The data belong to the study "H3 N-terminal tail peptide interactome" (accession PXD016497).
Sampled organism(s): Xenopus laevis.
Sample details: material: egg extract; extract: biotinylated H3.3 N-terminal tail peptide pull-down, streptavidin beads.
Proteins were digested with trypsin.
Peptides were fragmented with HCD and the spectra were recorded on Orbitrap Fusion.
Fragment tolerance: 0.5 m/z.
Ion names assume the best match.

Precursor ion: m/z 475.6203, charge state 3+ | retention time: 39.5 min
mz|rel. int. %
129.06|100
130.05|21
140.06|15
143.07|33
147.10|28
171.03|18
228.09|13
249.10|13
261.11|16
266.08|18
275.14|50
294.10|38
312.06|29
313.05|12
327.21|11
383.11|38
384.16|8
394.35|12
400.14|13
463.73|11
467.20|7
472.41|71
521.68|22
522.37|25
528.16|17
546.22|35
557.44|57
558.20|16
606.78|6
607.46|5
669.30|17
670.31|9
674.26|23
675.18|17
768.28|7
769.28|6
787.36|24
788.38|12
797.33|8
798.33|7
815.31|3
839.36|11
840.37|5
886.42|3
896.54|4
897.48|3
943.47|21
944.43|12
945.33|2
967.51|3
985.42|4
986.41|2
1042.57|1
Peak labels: y1 (147.10), y2 (275.14), y5 (546.22), y6 (674.26), y7 (787.36), y7 2+ (394.35), y8 (886.42), y9 (943.47), y9 2+ (472.41), y10 (1042.57), y10 2+ (521.68), y11 2+ (557.44), y12 2+ (606.78), b3 (312.06), b4 (383.11), y1-H2O (129.06), y5-H2O (528.16), b3-H2O (294.10), y9-NH3 2+ or y9-H2O 2+ (463.73), b4 iso1 (384.16), y7 iso1 (788.38), y9 iso1 (944.43)
Best hit: [Gln->pyro-Glu]-QTVAVGVIKGVDKK
Assignment confidence: confident
Modified residues: cyclisation to pyroglutamate on the N-terminus; Formula: C64H113N17O19; Precursor error: -0.6 ppm; Intensity explained: 64%; Cleavages seen: 10 of 13; Neutral mass: 1423.839 Da; Residues whose order the peaks leave open: Q1-T2, G10-D12